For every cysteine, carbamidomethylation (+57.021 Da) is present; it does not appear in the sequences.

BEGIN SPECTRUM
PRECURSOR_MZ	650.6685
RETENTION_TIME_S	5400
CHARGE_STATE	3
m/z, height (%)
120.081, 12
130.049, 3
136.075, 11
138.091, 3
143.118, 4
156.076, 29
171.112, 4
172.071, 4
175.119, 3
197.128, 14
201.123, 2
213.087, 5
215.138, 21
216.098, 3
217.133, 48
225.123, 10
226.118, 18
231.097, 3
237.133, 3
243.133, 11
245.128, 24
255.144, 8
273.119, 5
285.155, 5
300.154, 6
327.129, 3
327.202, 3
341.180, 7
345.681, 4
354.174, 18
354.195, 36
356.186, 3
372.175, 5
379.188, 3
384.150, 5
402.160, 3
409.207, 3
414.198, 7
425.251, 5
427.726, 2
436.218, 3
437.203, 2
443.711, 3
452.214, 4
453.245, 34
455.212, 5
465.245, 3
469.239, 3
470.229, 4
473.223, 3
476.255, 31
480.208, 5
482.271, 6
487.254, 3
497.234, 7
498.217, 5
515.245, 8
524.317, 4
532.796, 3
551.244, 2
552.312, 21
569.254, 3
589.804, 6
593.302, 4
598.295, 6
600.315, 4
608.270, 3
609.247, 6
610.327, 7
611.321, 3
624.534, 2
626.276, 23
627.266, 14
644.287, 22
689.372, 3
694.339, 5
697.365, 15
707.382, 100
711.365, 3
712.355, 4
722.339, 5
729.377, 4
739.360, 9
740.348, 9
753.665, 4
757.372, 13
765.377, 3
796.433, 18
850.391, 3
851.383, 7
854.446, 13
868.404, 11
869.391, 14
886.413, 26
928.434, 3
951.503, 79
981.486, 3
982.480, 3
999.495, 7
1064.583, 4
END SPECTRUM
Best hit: ELETNGIEIPFPQQVVH
P(correct): 0.99
Modifications: none
Elemental formula: C88H136N22O28
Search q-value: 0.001
Protein match: Putative mechanosensitive ion channel MscS (mscS, A0A060HKT3)
Position in protein: 260-276
Precursor neutral mass: 1948.984 Da
Specificity: one end was not made by the enzyme
Order not fixed by the main ion series: E1-L2, N5-G6, Q14-V15
Peaks accounted for: 120.081 [imm(F)], 143.118 [int. GI-CO], 156.076 [y1], 171.112 [int. GI], 172.071 [int. NG], 213.087 [int. ET-H2O], 215.138 [a2], 216.098 [int. TN], 217.133 [int. PF-CO], 225.123 [b2-H2O], 226.118 [int. PQ], 231.097 [int. ET], 237.133 [y2-H2O], 243.133 [b2], 245.128 [int. PF], 255.144 [y2], 273.119 [int. TNG], 285.155 [int. NGI], 300.154 [int. GIE], 327.202 [int. QVV], 345.681 [y6-NH3++], 354.174 [int. PQQ], 354.195 [y6++], 372.175 [b3], 402.160 [int. ETNG], 414.198 [int. NGIE], 427.726 [y7++], 453.245 [int. PQQV], 455.212 [b4-H2O], 465.245 [y4-NH3], 473.223 [b4], 476.255 [y8++], 482.271 [y4], 487.254 [int. EIPF], 532.796 [y9++], 552.312 [int. PQQVV], 569.254 [b5-H2O], 593.302 [y5-NH3], 598.295 [int. PFPQQ], 610.327 [y5], 626.276 [b6-H2O], 627.266 [b6-NH3], 644.287 [b6], 697.365 [int. PFPQQV], 707.382 [y6], 729.377 [a7], 739.360 [b7-H2O], 740.348 [b7-NH3], 757.372 [b7], 854.446 [y7], 868.404 [b8-H2O], 869.391 [b8-NH3], 886.413 [b8], 951.503 [y8], 981.486 [b9-H2O], 999.495 [b9], 1064.583 [y9]

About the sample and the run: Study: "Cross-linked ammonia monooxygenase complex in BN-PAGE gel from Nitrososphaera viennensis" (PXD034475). Organism of origin: Nitrososphaera viennensis EN76. Experimental condition: strain: EN76; material: membrane protein complex (ammonia monooxygenase band); treatment: DSSO cross-linking; medium: freshwater medium with ammonium chloride and pyruvate, continuous culture; extract: DDM membrane extract, BN-PAGE band 7. Protease used: trypsin. Fragment spectra were generated by HCD and measured on Q Exactive HF.